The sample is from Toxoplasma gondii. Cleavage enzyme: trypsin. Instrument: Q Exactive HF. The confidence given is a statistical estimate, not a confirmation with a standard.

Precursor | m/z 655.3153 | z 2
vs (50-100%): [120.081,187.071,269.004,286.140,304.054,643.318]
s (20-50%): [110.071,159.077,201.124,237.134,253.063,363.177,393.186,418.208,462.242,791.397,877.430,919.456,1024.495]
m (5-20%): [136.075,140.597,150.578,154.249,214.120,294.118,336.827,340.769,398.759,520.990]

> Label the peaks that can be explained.
y3+ +HVY = 418.208; y5+ +PQ = 643.318; y8+ +FSF = 1024.495; b2+ +DA = 187.071; b3+ +V = 286.140; a2+ = 159.077; internal HV = 237.134; internal PQH = 363.177; internal PQHV = 462.242; imm. H = 110.071; imm. F = 120.081; imm. Y = 136.075

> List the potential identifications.
DAVFSFPQHVY
Confidence in the match: secure, 99%

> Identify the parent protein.
40S ribosomal protein S7 (RPS7, A0A125YZ19), residues 186 to 196.

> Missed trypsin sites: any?
The peptide contains none.